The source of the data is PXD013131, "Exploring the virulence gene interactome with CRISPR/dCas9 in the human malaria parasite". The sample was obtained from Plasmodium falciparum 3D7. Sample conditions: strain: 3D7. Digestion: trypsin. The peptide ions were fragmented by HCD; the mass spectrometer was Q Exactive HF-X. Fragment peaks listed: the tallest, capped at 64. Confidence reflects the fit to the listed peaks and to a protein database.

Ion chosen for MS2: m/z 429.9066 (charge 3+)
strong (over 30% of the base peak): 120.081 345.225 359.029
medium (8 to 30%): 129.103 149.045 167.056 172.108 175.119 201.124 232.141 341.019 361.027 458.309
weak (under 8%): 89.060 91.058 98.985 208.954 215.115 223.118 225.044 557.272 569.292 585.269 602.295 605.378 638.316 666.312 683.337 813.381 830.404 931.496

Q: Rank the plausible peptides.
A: DIKPDNFLIGR
Reliability: 0.99
Not ruled out: none in contention

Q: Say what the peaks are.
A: 175.119 y1 | 232.141 y2 | 345.225 y3 | 458.309 y4 | 605.378 y5 | 931.496 y8 | 569.292 b5 | 683.337 b6 | 830.404 b7 | 215.115 y2-NH3 | 666.312 b6-NH3 | 813.381 b7-NH3 | 201.124 a2 | 120.081 immonium F

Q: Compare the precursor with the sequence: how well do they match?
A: The calculated m/z equals 429.9067; accordingly, the error equals -0.2 ppm.

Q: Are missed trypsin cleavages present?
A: Zero.

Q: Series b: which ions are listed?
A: b5, b6 and b7.